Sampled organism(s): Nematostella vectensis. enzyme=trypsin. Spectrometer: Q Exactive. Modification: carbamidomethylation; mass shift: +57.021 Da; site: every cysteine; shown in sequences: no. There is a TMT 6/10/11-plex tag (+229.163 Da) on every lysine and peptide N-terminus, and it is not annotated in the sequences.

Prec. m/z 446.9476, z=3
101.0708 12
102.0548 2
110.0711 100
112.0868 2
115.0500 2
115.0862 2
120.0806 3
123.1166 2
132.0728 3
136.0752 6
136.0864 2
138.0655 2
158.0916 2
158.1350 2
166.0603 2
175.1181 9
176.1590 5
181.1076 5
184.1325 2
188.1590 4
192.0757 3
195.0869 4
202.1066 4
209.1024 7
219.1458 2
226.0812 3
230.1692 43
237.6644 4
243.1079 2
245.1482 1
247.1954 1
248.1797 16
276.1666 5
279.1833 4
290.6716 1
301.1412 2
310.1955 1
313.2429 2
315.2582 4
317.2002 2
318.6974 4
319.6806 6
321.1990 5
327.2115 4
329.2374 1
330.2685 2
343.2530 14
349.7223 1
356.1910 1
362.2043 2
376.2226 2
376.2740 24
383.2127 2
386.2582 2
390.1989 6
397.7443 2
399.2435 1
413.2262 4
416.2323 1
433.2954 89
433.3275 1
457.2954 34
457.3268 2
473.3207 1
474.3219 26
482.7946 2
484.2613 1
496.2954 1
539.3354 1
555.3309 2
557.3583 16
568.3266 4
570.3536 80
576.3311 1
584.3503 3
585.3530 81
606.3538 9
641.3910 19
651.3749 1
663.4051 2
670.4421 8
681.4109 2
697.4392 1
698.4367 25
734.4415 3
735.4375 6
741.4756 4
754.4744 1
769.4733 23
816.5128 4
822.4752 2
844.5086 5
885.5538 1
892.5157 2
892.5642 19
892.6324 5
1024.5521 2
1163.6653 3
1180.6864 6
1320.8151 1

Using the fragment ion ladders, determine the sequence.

The neutral mass calculated from the precursor m/z 446.9476 and charge 3+ is 1337.821 Da.

The y series goes from the C-terminus, and its starting value is water plus a proton (19.018):
y1 376.2740: +357.2562 = K(+229.16)
y2 433.2954: +57.0214 = G
y3 570.3536: +137.0582 = H
y4 641.3910: +71.0374 = A
y5 754.4744: +113.0834 = L/I
MH+ exceeds the last y ion by 584.35, corresponding to unidentified residues

The b-ion series, read from the N-terminus, with a start of 1.007 (one proton):
b1 343.2530: +342.2457 = L/I with the terminal +229.16
b2 457.2954: +114.0424 = N
b3 585.3530: +128.0576 = Q
b4 698.4367: +113.0837 = L/I
b5 769.4733: +71.0366 = A
Interval from the last b ion to the full peptide (MH+ less H2O): 551.34 = unidentified residues

The matched peptide is LNQIAHGK, calculated mass 1337.819 Da. Note that the steps do not separate L from I.

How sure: firm
Annotated peaks: H immonium at 110.0711, y2 at 433.2954, b3 at 585.3530, y3 at 570.3536, tag ion at 230.1692, b2 at 457.2954, b4 at 698.4367, y1 at 376.2740, b5 at 769.4733, y4 at 641.3910, a3 at 557.3583, b1 at 343.2530, Q immonium at 101.0708, a4 at 670.4421, int(AH) at 209.1024, int(AH-CO) at 181.1076, y4²⁺ at 321.1990, int(HG) at 195.0869, b3-NH3 at 568.3266, a5 at 741.4756, a1 at 315.2582, b4-NH3 at 681.4109, int(NQ) at 243.1079, int(NQI) at 356.1910, y5 at 754.4744